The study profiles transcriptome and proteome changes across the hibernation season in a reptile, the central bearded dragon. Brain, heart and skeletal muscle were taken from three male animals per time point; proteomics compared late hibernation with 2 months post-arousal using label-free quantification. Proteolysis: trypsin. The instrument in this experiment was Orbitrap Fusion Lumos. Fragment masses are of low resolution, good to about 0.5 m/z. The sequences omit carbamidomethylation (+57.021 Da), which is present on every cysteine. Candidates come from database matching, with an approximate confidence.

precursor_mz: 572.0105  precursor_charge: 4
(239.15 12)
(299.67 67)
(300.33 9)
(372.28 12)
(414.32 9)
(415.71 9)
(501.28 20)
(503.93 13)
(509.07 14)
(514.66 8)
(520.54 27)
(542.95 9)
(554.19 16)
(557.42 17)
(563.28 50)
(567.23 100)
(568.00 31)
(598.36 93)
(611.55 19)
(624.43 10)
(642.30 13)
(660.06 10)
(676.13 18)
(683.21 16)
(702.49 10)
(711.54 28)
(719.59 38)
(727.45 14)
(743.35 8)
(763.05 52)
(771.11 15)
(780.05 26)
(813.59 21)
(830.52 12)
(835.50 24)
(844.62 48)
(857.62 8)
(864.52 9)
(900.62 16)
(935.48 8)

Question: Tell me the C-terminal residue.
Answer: Residue: arginine (R).

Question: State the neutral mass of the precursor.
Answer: Applying (m/z − 1.00728) × 4 yields 2284.013 Da.

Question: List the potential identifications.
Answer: HTSCSSTSSESKAAHEPSAAPR [secure, 99%]

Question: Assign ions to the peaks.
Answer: y4 414.32; y5 501.28; y6 598.36; y6(2+) 299.67; y7 727.45; y8 864.52; y10(2+) 503.93; y12(2+) 611.55; y14(2+) 719.59; y15(2+) 763.05; y15(3+) 509.07; y16(2+) 813.59; y16(3+) 542.95; y18(2+) 900.62; y20(3+) 683.21; b2 239.15; b14(2+) 711.54; b15(2+) 780.05; b15(3+) 520.54; b16(2+) 844.62; b16(3+) 563.28; b6-H2O 642.30; b7-H2O 743.35; b14-H2O(2+) 702.49; b16-H2O(2+) 835.50; y13(2+) or b13(2+) 676.13; y9 or b9 935.48

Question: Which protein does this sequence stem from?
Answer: Stromal interaction molecule 2 isoform X1 (STIM2, A0A6J0SM42), residues 728 to 749.

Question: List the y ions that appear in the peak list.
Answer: y4, y5, y6, y7, y8, y10, y12, y14, y15, y16, y18 and y20.

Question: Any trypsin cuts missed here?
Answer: Missed cleavages: 1; C-terminal to K12.